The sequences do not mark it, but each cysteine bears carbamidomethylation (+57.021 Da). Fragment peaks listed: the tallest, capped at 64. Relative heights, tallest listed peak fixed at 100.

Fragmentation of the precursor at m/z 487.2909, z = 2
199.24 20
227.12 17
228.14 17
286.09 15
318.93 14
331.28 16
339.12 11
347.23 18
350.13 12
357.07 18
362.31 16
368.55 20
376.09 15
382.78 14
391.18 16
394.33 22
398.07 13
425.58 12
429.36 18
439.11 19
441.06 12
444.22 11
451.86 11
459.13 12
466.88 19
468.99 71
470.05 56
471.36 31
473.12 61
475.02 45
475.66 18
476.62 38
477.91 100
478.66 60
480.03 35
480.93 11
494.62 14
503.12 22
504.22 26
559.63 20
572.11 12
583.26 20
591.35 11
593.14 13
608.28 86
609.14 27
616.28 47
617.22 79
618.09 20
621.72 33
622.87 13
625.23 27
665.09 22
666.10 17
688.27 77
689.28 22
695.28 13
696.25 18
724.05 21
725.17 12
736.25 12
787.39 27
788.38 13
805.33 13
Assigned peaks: 391.18 [y(3) +IMK]; 504.22 [y(4) +L]; 617.22 [y(5) +L]; 688.27 [y(6) +A]; 787.39 [y(7) +V]; 394.33 [y(7) 2+]; 286.09 [b(3) +ADV]; 357.07 [b(4) +A]; 583.26 [b(6) +LL]; 696.25 [b(7) +I]; 477.91 [precursor-H2O 2+]; 618.09 [y(5) isotope]; 689.28 [y(6) isotope]; 788.38 [y(7) isotope]
Likeliest peptide: ADVALLIMK
Confidence: 99%
Mods: none; Monoisotopic mass: 972.5678 Da; Error: -0.6 ppm; Bond coverage: 6 of 8; Species: Ceratopteris richardii; Neutral mass: 972.567 Da

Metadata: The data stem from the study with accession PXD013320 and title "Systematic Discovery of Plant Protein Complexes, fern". Source organism: Ceratopteris richardii. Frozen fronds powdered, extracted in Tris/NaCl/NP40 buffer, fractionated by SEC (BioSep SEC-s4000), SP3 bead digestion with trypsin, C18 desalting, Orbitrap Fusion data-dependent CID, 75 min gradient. Sample conditions: run type: fraction series; material: frond extract; extract: native extract, size exclusion chromatography. Digestion protease: trypsin. Data were collected on Orbitrap Fusion. Fragment tolerance: 0.5 m/z.